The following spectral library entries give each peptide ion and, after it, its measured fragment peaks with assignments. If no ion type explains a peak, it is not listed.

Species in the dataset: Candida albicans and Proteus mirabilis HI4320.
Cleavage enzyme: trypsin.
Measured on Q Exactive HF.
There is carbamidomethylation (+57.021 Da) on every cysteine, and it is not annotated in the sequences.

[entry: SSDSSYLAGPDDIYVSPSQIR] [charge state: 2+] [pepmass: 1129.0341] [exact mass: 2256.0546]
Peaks
136.08[32][immonium Y] 157.06[8][b2-H2O] 175.07[8][b2] 175.12[21][y1] 203.07[12][int. SD] 223.11[7][int. SY-CO] 233.09[5][int. SY-H2O] 249.16[10][int. YL-CO]
251.10[14][int. SY] 272.09[25][b3-H2O] 277.15[11][int. YL] 288.20[7][y2] 290.10[23][b3] 313.15[6][int. PSQ] 320.12[21][int. SSY-H2O] 328.11[10][int. PDD]
338.13[11][int. SSY] 346.18[8][int. SYL-H2O] 359.12[14][b4-H2O] 364.19[9][int. SYL] 377.13[13][b4] 446.15[14][b5-H2O] 451.22[7][int. SSYL] 464.16[7][b5]
583.32[12][y5-NH3] 600.35[57][y5] 609.21[19][b6-H2O] 627.23[7][b6] 670.36[12][y6-NH3] 687.38[91][y6] 722.30[7][b7-H2O] 740.31[6][b7]
786.45[32][y7] 793.34[6][b8-H2O] 949.51[50][y8] 1062.60[42][y9] 1177.62[29][y10] 1389.70[47][y12] 1446.72[100][y13] 1517.76[62][y14]
1630.85[20][y15]
Estimated confidence: 0.99

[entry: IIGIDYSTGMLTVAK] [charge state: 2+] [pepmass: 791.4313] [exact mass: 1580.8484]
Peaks
129.10[30][y1-H2O] 130.09[9][y1-NH3] 136.08[50][immonium Y] 143.12[25][int. IG-CO] 147.11[18][y1] 171.11[12][int. IG] 199.18[100][a2] 200.14[14][y2-H2O]
201.12[11][y2-NH3] 218.15[12][y2] 227.18[30][b2] 279.10[8][int. DY] 284.20[35][b3] 286.14[9][int. GID] 317.22[11][y3] 418.27[10][y4]
531.35[13][y5] 907.48[10][y9] 1185.58[15][y11]
Estimated confidence: 0.99

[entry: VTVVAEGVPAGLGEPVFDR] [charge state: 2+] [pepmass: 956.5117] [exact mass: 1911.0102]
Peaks
120.08[3][immonium F] 171.11[8][int. VA] 171.15[5][int. VV-CO] 173.13[8][a2] 175.12[30][y1] 183.11[17][b2-H2O] 197.13[4][int. VP] 199.14[4][int. VV]
201.09[6][int. AE] 201.12[18][b2] 226.12[4][int. PAG] 228.13[3][int. GLG] 254.15[3][int. GVP] 258.11[8][int. AEG] 270.18[4][int. VVA] 282.18[45][b3-H2O]
300.16[7][int. VAE] 300.19[19][b3] 339.20[8][int. PAGL] 383.19[6][int. EGVP] 399.26[6][b4] 420.19[4][y3-NH3] 452.29[3][b5-H2O] 459.22[5][int. PVFD]
525.27[9][int. PAGLGE] 616.31[6][y5-NH3] 633.34[33][y5] 638.35[15][b7-H2O] 656.36[5][b7] 819.39[7][y7] 989.51[7][y9] 1060.54[4][y10]
1139.58[3][y11-H2O] 1140.57[4][y11-NH3] 1157.60[100][y11] 1313.69[14][y13] 1442.72[7][y14] 1513.76[8][y15] 1514.77[8][y15 isotope]
Estimated confidence: 0.99

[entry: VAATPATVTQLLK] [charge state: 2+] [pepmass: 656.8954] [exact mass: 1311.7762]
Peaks
129.10[20][y1-H2O] 130.09[12][y1-NH3] 143.12[46][a2] 147.11[18][y1] 171.11[100][b2] 226.12[12][int. AAT-H2O] 242.15[47][b3] 244.13[16][int. AAT]
252.13[14][int. ATP-H2O] 260.20[7][y2] 270.14[14][int. ATP] 325.19[7][b4-H2O] 343.20[20][b4] 369.21[8][int. PATV] 442.27[8][int. VTQL] 470.26[6][int. PATVT]
501.34[9][y4] 598.32[13][int. PATVTQ] 602.39[21][y5] 693.39[8][b8-H2O] 701.46[8][y6] 711.41[13][b8] 802.50[23][y7] 873.54[19][y8]
970.59[48][y9]
Estimated confidence: 0.99

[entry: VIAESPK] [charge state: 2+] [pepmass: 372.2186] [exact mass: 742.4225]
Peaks
129.10[43][y1-H2O] 130.09[25][y1-NH3] 147.11[48][y1] 157.10[9][int. SP-CO] 173.09[10][int. AE-CO] 183.08[5][int. AE-H2O] 185.09[10][int. SP] 185.13[5][int. IA]
185.16[85][a2] 201.09[14][int. AE] 213.16[8][b2] 226.15[23][y2-H2O] 244.17[100][y2] 270.11[5][int. AES-H2O] 288.12[4][int. AES] 313.19[8][y3-H2O]
331.20[51][y3] 442.23[6][y4-H2O] 460.24[7][y4] 513.27[8][y5-H2O] 531.28[68][y5] 644.36[15][y6]
Estimated confidence: 0.99